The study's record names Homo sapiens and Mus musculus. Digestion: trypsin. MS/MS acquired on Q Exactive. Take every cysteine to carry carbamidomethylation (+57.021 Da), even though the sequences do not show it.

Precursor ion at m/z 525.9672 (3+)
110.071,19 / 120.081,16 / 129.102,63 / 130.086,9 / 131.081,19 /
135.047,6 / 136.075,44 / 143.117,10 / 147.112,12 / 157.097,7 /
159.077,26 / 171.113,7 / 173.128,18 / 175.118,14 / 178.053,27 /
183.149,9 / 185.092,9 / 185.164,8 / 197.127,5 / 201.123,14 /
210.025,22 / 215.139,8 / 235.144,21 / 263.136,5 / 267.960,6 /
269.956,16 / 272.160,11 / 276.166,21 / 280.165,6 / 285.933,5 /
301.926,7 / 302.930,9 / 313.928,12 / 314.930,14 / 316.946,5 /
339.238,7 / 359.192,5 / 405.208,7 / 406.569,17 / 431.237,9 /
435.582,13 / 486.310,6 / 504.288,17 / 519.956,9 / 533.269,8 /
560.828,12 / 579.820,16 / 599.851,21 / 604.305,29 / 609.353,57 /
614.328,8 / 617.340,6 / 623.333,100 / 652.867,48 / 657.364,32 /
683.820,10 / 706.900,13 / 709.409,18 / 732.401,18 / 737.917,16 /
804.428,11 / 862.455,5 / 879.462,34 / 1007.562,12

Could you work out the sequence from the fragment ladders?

The precursor at m/z 525.9672 with charge 3+ has a neutral mass of 1574.880 Da.

For the y series, read from the C-terminus and start from water plus a proton (19.018):
y1 175.118: +156.100 = R
y2 276.166: +101.048 = T
y3 405.208: +129.042 = E
y4 533.269: +128.061 = Q
y5 604.305: +71.036 = A
y6 732.401: +128.096 = K
y7 879.462: +147.061 = F
y8 1007.562: +128.100 = K
Delta mass, final y ion to intact peptide (MH+): 568.33 = residues left unassigned

For the b series, read from the N-terminus and start from a proton (1.007):
b2 159.077: +158.070 = a gap that could be A + S, or G + T
b3 272.160: +113.083 = L/I
b4 359.192: +87.032 = S

From b 359.192, y 1007.562 and the neutral mass: 210.14 = a gap that could be L/I + P

These steps get as far as <158.070>LS<210.14>KFKAQETR, leaving the gaps open. Leu and Ile weigh the same, so both are written L.

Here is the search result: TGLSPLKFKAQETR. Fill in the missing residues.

158.070 Da is TG, whose residues add up to 158.069.
210.14 Da is PL, whose residues add up to 210.137.
Whole peptide: calculated 1574.878 Da, measured 1574.880.

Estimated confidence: 0.99
What each peak is: y1 at 175.118 | y2 at 276.166 | y3 at 405.208 | y4 at 533.269 | y5 at 604.305 | y6 at 732.401 | y7 at 879.462 | y8 at 1007.562 | y8^2+ at 504.288 | y9^2+ at 560.828 | y10^2+ at 609.353 | y11^2+ at 652.867 | y11^3+ at 435.582 | y12^2+ at 709.409 | y13^2+ at 737.917 | b2 at 159.077 | b3 at 272.160 | b4 at 359.192 | y7-H2O^2+ at 431.237 | a2 at 131.081 | parent-H2O^3+ at 519.956 | PLK internal at 339.238 | PLKF internal at 486.310 | immonium F at 120.081